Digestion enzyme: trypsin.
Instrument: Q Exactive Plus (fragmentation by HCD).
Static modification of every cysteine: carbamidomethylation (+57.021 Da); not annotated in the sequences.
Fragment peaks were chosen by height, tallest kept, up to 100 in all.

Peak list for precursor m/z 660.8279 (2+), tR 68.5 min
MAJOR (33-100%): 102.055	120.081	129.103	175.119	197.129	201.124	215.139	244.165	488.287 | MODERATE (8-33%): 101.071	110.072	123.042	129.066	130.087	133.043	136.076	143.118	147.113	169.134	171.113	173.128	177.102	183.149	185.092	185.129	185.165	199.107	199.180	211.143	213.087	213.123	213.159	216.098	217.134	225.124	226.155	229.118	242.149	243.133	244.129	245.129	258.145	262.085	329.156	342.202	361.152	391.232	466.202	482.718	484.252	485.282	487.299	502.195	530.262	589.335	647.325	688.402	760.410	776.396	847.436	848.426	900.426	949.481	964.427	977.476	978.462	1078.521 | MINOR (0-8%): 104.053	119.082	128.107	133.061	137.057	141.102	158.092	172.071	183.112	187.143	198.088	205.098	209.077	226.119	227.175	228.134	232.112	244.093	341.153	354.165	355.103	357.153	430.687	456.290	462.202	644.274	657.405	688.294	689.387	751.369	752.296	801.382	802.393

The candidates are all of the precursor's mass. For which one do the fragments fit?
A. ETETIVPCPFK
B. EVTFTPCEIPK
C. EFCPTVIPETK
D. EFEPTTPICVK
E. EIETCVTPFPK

Candidate E: EIETCVTPFPK. Matches among the b and y ions: 2 for A, 4 for B, 1 for C, 1 for D and 10 for E.

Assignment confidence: near certain
Annotation: 102.055 = a1, 120.081 = imm. F, 129.103 = y1-H2O, 130.087 = y1-NH3, 133.043 = imm. C(cam), 147.113 = y1, 215.139 = a2, 225.124 = b2-H2O, 226.155 = y2-H2O, 243.133 = b2, 244.165 = y2, 354.165 = b3-H2O, 361.152 = internal TCV, 391.232 = y3, 462.202 = internal TCVT, 488.287 = y4, 589.335 = y5, 688.402 = y6, 848.426 = y7, 949.481 = y8, 1078.521 = y9